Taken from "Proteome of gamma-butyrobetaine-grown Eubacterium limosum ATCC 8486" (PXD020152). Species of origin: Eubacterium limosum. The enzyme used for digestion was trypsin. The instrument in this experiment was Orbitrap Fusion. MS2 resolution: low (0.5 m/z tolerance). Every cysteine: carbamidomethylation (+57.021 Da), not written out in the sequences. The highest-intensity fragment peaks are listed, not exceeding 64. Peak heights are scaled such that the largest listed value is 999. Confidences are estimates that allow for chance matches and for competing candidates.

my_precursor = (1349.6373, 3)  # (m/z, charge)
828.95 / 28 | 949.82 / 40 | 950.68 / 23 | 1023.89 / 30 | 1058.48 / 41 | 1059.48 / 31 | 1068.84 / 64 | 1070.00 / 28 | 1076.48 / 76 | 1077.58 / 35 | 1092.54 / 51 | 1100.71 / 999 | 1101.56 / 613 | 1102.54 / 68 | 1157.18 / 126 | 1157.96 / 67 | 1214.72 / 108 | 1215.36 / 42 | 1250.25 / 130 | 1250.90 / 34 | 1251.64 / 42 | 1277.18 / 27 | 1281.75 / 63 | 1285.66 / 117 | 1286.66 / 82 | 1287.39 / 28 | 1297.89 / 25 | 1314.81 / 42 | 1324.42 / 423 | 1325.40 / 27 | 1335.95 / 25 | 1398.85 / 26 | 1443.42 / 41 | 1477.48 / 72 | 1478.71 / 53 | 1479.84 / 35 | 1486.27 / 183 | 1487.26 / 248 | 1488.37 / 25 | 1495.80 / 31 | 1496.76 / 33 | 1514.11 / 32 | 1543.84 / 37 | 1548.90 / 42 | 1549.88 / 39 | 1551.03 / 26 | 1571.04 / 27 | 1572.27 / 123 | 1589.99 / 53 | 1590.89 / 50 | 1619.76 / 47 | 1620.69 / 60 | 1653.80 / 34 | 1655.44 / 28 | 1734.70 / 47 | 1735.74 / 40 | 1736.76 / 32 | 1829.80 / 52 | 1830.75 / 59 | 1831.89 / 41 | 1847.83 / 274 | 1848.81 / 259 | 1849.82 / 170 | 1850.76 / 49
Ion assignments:
mz,ion
1655.44,y15
1100.71,y20 2+
1157.18,y21 2+
1214.72,y22 2+
1285.66,y24 2+
1486.27,y28 2+
1571.04,y30 2+
1076.48,b10
1619.76,b16
1734.70,b17
1847.83,b18
1058.48,b10-H2O
1829.80,b18-H2O
1250.25,y23 2+ or b12
1059.48,b10-H2O iso1
1077.58,b10 iso1
1735.74,b17 iso1
1848.81,b18 iso1
Likeliest peptide: IINTSDVYGISSQVAADIPGFENCPTESALAQM[Oxidation]AMMAK (50%); or IINTSDVYGISSQVAADIPGFENCPTESALAQMAM[Oxidation]MAK (35%); or IINTSDVYGISSQVAADIPGFENCPTESALAQMAMM[Oxidation]AK (5%)
The doubt is over which residue is modified.
Taxon: Eubacterium limosum | Observed mass: 4045.890 Da